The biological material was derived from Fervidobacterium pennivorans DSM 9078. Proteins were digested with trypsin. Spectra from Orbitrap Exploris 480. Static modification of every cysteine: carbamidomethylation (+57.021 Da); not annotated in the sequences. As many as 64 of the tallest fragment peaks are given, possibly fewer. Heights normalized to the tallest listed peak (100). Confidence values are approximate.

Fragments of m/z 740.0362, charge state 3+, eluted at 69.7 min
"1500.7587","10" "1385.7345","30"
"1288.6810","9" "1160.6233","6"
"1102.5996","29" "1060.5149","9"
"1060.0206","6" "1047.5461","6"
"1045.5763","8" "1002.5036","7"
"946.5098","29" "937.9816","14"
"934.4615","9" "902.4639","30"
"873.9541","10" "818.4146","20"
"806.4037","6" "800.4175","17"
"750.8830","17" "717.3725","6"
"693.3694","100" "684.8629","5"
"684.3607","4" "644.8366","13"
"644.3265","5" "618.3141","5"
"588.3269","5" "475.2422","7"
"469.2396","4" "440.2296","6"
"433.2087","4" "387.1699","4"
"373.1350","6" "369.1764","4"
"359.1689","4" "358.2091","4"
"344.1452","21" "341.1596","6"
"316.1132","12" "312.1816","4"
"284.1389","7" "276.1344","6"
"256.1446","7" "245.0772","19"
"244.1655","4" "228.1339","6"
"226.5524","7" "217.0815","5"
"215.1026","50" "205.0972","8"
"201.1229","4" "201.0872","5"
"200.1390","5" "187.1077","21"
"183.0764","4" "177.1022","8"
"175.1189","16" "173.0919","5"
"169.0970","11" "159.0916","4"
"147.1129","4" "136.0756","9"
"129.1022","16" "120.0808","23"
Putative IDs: {"VDEAGFVDPWGVKTEIYHR": 0.99}
Calculated monoisotopic mass: 2217.0855 Da | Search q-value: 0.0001 | Protein: Uncharacterized protein (Ferpe_1343, H9UD27) | Location: 780-798 | Organism: Fervidobacterium pennivorans | Neutral mass: 2217.087 Da | Residues whose order the peaks leave open: none
Peak identities:
120.08 → immonium F
136.08 → immonium Y
159.09 → immonium W
173.09 → EA-CO internal
175.12 → y1
177.10 → GF-CO internal
183.08 → EA-H2O internal
187.11 → a2
201.09 → EA internal
205.10 → GF internal
215.10 → b2
217.08 → DE-CO internal
245.08 → DE internal
256.14 → PW-CO internal
276.13 → AGF internal
284.14 → PW internal
312.18 → y2
316.11 → DEA internal
341.16 → PWG internal
344.15 → b3
373.14 → DEAG internal
440.23 → PWGV internal
475.24 → y3
588.33 → y4
684.36 → y11-H2O^2
684.86 → y11-NH3^2
693.37 → y11^2
717.37 → y5
750.88 → y12^2
800.42 → y13^2
818.41 → y6
873.95 → y14^2
902.46 → y15^2
937.98 → y16^2
946.51 → y7
1002.50 → y17^2
1045.58 → y8
1060.02 → y18^2
1060.51 → y18^2 M+1
1102.60 → y9
1288.68 → y10
1385.73 → y11
1500.76 → y12